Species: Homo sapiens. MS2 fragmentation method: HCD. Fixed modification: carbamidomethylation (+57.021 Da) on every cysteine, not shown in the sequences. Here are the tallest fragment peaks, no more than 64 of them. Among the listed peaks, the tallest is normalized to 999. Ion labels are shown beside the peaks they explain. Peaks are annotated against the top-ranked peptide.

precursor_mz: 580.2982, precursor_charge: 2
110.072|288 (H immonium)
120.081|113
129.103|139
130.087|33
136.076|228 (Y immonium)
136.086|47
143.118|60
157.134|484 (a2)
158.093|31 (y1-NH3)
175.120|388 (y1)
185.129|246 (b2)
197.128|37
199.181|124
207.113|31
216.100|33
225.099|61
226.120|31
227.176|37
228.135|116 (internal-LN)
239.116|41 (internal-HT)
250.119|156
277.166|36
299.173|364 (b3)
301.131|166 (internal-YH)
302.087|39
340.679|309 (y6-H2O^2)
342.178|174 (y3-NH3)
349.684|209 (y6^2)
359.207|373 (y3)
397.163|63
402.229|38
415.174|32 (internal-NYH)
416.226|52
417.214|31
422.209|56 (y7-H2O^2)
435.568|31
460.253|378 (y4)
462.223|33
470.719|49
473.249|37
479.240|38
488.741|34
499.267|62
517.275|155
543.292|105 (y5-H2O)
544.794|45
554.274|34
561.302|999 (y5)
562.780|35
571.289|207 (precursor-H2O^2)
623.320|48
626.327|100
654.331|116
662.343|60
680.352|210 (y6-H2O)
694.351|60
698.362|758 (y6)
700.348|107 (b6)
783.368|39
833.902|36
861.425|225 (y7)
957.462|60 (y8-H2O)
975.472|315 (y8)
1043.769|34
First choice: ALNYHTTPSR (confidence 99%)
Elemental formula: C50H78N16O16; Precursor error: +3.2 ppm; Bond coverage: 7 of 9; Protein match: Kelch-like protein 34 (KLHL34, Q8N239); Protein's organism: Homo sapiens; Stretches of unproven order: A1-L2, P8-S9